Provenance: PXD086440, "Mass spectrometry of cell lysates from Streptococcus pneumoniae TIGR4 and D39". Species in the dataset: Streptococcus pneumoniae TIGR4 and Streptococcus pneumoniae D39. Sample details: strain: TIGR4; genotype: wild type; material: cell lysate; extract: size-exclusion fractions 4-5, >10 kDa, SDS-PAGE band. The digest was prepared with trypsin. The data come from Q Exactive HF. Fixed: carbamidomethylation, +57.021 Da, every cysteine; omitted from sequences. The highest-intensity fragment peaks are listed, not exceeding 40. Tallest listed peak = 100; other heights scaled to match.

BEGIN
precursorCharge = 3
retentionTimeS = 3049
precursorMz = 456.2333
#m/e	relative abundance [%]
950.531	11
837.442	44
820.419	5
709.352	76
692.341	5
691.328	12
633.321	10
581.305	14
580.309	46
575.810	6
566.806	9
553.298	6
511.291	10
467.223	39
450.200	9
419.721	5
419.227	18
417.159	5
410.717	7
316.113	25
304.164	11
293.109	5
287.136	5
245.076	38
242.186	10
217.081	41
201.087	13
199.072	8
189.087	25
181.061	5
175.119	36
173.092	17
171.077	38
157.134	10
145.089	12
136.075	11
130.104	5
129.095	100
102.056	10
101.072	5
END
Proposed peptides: {"TDEALKEIYER": "very high, 99%"}
Calculated monoisotopic mass: 1365.6776 Da | Precursor mass error: +0.3 ppm | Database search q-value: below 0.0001 | Species: Streptococcus pneumoniae | Measured neutral mass: 1365.678 Da | Residues the ladder does not order: none
Ion assignments:
y1 175.119
y2 304.164
y3 467.223
y4 580.309
y5 709.352
y6 837.442
y6 2+ 419.227
y7 950.531
y8 2+ 511.291
y9 2+ 575.810
y10 2+ 633.321
b2 217.081
b4 417.159
y2-NH3 287.136
y3-NH3 450.200
y6-NH3 820.419
y6-NH3 2+ 410.717
y9-H2O 2+ 566.806
b2-H2O 199.072
a2 189.087
int(EA-CO) 173.092
int(EA) 201.087
int(LK) 242.186
int(DE) 245.076
int(DEA) 316.113
imm E 102.056
imm Y 136.075